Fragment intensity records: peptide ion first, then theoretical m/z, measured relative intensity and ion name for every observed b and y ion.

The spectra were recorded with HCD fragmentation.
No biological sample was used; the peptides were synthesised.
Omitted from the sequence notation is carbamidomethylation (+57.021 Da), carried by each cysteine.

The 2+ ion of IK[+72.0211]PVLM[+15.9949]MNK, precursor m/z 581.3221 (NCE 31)
147.11 [88] y1
261.16 [34] y2
312.21 [9] b5^2
314.21 [569] b2
385.73 [6] b6^2
392.20 [47] y3
411.26 [13] b3
424.72 [167] y7^2
510.33 [9] b4
524.78 [83] y8^2
539.23 [77] y4
623.41 [1] b5
652.32 [134] y5
751.38 [55] y6
848.44 [1000] y7
901.49 [4] b7
1015.53 [8] b8
1048.55 [12] y8

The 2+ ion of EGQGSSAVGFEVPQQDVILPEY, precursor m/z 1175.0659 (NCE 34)
182.08 [43] y1
187.07 [7] b2
311.12 [100] y2
315.13 [27] b3
372.15 [34] b4
408.18 [1000] y3
459.18 [18] b5
521.26 [179] y4
546.22 [13] b6
617.25 [47] b7
716.32 [86] b8
773.34 [30] b9
920.41 [36] b10
1049.45 [76] b11
1148.52 [111] b12
1201.61 [9] y10

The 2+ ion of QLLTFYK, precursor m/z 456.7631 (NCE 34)
147.11 [496] y1
242.15 [217] b2
457.24 [1000] y3
784.46 [275] y6

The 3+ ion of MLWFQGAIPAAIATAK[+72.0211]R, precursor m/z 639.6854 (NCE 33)
175.12 [152] y1
245.13 [78] b2
375.24 [73] y2
431.21 [102] b3
446.27 [199] y3
485.79 [141] y9^2
547.32 [577] y4
578.28 [34] b4
618.36 [1000] y5
706.34 [42] b5
731.44 [400] y6
763.36 [56] b6
802.48 [343] y7
834.40 [257] b7
873.52 [214] y8
947.48 [211] b8
970.57 [588] y9
1083.65 [26] y10
1186.61 [46] b11
1211.71 [27] y12

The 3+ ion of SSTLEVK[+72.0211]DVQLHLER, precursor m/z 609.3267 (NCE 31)
175.07 [221] b2
175.12 [798] y1
276.12 [487] b3
277.66 [60] y4^2
304.16 [320] y2
334.20 [60] y5^2
389.20 [134] b4
417.25 [372] y3
505.27 [247] y8^2
518.25 [176] b5
554.30 [545] y4
605.33 [1000] y9^2
617.31 [146] b6
654.87 [323] y10^2
667.39 [390] y5
705.37 [25] b12^2
719.39 [521] y11^2
775.93 [305] y12^2
795.45 [461] y6
817.43 [117] b7
826.45 [30] y13^2
1009.54 [448] y8
1031.53 [24] b9
1209.66 [250] y9
1308.73 [37] y10
1437.77 [47] y11
1550.85 [23] y12

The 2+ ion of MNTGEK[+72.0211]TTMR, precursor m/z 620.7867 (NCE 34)
175.12 [1000] y1
246.09 [169] b2
306.16 [117] y2
407.21 [156] y3
508.25 [305] y4
708.37 [429] y5
837.41 [250] y6
894.43 [576] y7
995.48 [524] y8
1109.53 [218] y9

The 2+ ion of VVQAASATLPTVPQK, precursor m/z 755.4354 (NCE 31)
147.11 [586] y1
199.14 [175] b2
275.17 [345] y2
327.20 [131] b3
372.22 [1000] y3
398.24 [130] b4
471.29 [50] y4
592.34 [40] y12^2
669.39 [429] y6
782.48 [37] y7
883.52 [195] y8
954.56 [146] y9
1041.59 [154] y10
1112.63 [252] y11
1183.67 [251] y12
1311.73 [25] y13
1363.76 [42] b14

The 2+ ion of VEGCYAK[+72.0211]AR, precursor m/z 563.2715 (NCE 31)
175.12 [848] y1
229.12 [1000] b2
246.16 [205] y2
286.14 [191] b3
340.69 [21] y5^2
420.71 [53] y6^2
446.17 [7] b4
446.27 [225] y3
449.22 [20] y7^2
476.22 [102] b8^2
517.31 [448] y4
680.37 [491] y5
880.39 [3] b7
897.42 [33] y7
951.42 [37] b8

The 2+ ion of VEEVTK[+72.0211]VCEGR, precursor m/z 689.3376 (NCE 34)
175.12 [242] y1
229.12 [1000] b2
232.14 [253] y2
358.16 [628] b3
361.18 [116] y3
410.70 [12] y6^2
429.23 [93] b7^2
457.23 [67] b4
558.28 [22] b5
758.39 [35] b6

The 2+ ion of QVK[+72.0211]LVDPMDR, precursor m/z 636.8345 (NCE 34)
175.12 [386] y1
228.13 [57] b2
290.15 [15] y2
428.25 [75] b3
518.24 [1000] y4
549.78 [428] b9^2
633.27 [117] y5
732.33 [191] y6
845.42 [300] y7
1045.53 [242] y8

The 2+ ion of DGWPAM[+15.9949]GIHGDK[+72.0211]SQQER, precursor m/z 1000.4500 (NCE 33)
175.12 [250] y1
304.16 [57] y2
359.14 [185] b3
432.22 [88] y3
456.19 [75] b4
527.22 [59] b5
578.77 [225] y9^2
635.31 [39] y10^2
647.31 [181] y5
663.82 [87] y11^2
737.34 [101] y12^2
772.86 [58] y13^2
821.39 [784] y14^2
847.43 [436] y6
914.43 [49] y15^2
942.94 [73] y16^2
962.45 [105] y7
981.42 [67] b9
1019.48 [866] y8
1156.53 [1000] y9
1269.62 [96] y10
1326.64 [389] y11
1473.68 [42] y12
1544.71 [63] y13
1641.76 [76] y14

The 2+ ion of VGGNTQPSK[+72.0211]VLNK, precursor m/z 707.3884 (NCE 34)
147.11 [129] y1
157.10 [42] b2
214.12 [38] b3
261.16 [126] y2
328.16 [50] b4
374.24 [112] y3
429.21 [47] b5
429.26 [29] y7^2
473.31 [109] y4
557.27 [56] b6
673.42 [35] y5
760.46 [69] y6
857.51 [1000] y7
985.57 [34] y8
1086.62 [93] y9
1314.70 [36] y12

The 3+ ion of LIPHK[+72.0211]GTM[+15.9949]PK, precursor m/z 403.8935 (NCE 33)
147.11 [152] y1
227.18 [165] b2
244.17 [748] y2
443.73 [1000] y7^2
492.25 [349] y4
492.25 [349] y8^2
549.27 [319] y5
749.39 [522] y6

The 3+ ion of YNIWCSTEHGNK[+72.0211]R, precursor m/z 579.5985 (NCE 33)
175.12 [260] y1
278.11 [1000] b2
342.18 [168] y5^2
375.24 [62] y2
391.20 [57] b3
406.70 [23] y6^2
457.23 [115] y7^2
489.28 [66] y3
500.74 [264] y8^2
546.30 [590] y4
683.36 [551] y5
812.40 [197] y6
913.45 [226] y7
1000.48 [619] y8